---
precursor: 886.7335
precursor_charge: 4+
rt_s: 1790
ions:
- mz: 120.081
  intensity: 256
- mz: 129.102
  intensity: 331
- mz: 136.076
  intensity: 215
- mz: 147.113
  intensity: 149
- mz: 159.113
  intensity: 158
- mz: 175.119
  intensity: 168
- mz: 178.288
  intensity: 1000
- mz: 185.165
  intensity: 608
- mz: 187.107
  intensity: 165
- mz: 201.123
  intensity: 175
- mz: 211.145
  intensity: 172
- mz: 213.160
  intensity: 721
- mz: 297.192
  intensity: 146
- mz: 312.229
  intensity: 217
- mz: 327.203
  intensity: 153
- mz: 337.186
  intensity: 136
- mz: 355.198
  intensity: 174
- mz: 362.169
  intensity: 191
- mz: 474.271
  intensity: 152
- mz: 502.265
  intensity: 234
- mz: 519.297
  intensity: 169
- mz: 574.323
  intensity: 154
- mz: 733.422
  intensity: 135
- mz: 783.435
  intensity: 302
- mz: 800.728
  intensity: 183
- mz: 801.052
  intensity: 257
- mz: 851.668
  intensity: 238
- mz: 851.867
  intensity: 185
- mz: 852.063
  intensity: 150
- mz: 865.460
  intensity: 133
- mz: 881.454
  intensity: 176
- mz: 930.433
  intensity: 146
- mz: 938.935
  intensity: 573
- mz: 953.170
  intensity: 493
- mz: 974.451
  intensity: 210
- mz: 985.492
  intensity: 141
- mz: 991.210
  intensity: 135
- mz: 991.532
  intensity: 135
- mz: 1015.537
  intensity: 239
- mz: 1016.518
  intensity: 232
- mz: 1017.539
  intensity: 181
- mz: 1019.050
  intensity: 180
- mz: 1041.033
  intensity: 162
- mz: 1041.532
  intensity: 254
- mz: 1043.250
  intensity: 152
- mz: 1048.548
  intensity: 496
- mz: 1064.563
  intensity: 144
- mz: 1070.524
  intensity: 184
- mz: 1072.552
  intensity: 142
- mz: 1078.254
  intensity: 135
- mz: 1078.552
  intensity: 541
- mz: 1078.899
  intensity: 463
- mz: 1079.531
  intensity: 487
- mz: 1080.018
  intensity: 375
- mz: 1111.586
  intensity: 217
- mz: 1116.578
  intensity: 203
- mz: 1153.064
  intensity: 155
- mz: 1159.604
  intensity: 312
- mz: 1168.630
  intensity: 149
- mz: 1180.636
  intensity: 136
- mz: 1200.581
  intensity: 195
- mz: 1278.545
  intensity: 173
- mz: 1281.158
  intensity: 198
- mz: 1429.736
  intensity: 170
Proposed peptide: VLVFDIPAKGPNIVLSEELAGHQTPITDIATER, probability 90%
Mods: none; Formula: C159H259N41O50; Organism: Mus musculus; Measured neutral mass: 3542.905 Da
Interpreted peaks: b2 at 213.16; a2 at 185.17; y27³⁺ at 953.17; F immonium at 120.08; y19²⁺ iso1 at 1041.53; y9 at 1015.54; b3 at 312.23; y10 at 1116.58; y24²⁺ at 1281.16; int(VFD) at 362.17; y1 at 175.12; y19²⁺ at 1041.03; b5 at 574.32; int(NIV) at 327.20; int(PAK) at 297.19; y30³⁺ at 1078.25

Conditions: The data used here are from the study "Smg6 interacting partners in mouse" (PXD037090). Sampled organism(s): Mus musculus. Sample conditions: material: chromatoid body from testis; genotype: Smg6 germ-cell conditional knockout (Ngn3-Cre); extract: DDX4 immunoprecipitation (chromatoid body isolation). enzyme=trypsin. The mass spectrometer used was LTQ Orbitrap Elite, with HCD as the fragmentation method.